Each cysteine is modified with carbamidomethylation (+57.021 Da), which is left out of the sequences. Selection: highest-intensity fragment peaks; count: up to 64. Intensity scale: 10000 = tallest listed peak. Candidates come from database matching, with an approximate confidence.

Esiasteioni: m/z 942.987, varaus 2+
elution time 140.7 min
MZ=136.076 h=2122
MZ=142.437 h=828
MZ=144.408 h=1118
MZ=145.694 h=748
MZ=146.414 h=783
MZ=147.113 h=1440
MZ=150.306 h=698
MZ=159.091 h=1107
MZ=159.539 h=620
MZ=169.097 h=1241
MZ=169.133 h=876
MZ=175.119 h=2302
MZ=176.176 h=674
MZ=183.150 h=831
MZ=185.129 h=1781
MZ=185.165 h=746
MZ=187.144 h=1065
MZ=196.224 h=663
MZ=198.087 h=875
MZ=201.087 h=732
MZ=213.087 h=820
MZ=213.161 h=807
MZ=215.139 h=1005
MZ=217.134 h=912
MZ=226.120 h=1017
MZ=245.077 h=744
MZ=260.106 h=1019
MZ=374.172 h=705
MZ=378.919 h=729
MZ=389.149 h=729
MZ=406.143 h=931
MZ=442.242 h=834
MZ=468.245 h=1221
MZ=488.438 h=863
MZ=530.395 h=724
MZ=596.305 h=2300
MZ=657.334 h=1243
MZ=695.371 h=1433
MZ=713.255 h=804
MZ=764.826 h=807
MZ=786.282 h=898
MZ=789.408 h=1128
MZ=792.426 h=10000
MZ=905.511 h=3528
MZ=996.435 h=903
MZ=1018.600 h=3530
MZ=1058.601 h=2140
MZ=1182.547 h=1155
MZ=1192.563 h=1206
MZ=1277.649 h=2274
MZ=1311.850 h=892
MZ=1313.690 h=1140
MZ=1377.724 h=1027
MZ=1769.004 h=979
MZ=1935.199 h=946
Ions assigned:
mz,ion
147.113,y1 +K
468.245,y4 +SSF
596.305,y6 +GA
695.371,y7 +V
792.426,y8 +P
905.511,y9 +L
1018.600,y10 +I
185.129,b2 +LA
389.149,int MQE
Likeliest peptide: LAMQEFM[Oxidation]ILPVGASSFK
How sure: likely, 70%
Runners-up: LAM[Oxidation]QEFMILPVGASSFK (unlikely, 30%)
Same sequence; the site is what is uncertain.
Protein's organism: Sparus aurata

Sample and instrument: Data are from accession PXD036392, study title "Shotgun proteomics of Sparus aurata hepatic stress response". In terms of species, the sample is from Sparus aurata. Sample conditions: material: liver; trial: overcrowding; time: 54 days. Digestion enzyme: trypsin. Spectra were acquired on Q Exactive.